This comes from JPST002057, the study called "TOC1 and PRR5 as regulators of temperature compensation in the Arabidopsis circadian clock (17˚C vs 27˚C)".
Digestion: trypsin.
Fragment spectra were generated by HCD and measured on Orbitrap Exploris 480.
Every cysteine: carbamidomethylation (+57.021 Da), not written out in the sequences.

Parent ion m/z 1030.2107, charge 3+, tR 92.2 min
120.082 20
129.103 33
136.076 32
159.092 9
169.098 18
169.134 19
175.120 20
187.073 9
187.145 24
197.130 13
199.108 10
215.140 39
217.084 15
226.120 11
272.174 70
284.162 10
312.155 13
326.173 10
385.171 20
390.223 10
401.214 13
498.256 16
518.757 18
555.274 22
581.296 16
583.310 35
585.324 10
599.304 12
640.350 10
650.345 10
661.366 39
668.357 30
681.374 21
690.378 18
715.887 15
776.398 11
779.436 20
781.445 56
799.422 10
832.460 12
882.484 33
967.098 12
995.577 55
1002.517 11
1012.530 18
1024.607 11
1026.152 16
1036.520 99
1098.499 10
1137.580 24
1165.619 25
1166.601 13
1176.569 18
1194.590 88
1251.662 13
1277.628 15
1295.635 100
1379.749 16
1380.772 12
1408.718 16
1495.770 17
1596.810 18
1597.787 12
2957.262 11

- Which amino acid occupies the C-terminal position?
  Arginine (R)

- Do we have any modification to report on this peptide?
  Modifications to report: none.

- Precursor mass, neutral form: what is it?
  3087.610 Da = 3 × (m/z − 1.00728).

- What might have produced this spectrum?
  ITPVDDKLIPTGEITSITGTPYDFLEPR (0.99)

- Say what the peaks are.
  1295.635 is y11, 1036.520 is y8, 1194.590 is y10, 272.174 is y2, 995.577 is b9, 661.366 is y5, 215.140 is b2, 882.484 is b8, 136.076 is imm Y, 1137.580 is y9, 187.145 is a2, 681.374 is b13-H2O++, 120.082 is imm F, 175.120 is y1, 385.171 is PTGE internal, 1176.569 is y10-H2O, 690.378 is b13++, 518.757 is y8++, 1596.810 is y14, 1495.770 is y13, 498.256 is PTGEI internal, 1408.718 is y12, 1379.749 is b13, 1277.628 is y11-H2O, 401.214 is y3, 312.155 is PVD internal, 197.130 is b2-H2O, 599.304 is PTGEIT internal, 832.460 is b16-NH3++, 776.398 is y6, 199.108 is TP internal, 187.073 is GE internal

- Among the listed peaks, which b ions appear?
  b2, b8, b9 and b13.

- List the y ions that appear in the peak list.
  y1, y2, y3, y5, y6, y8, y9, y10, y11, y12, y13 and y14.

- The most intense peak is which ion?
  The ion y11 gives the peak at m/z 1295.635; it corresponds to the last 11 residues (TGTPYDFLEPR), charge 1+.

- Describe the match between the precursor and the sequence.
  m/z (calc) = 1030.2078; error = +2.8 ppm.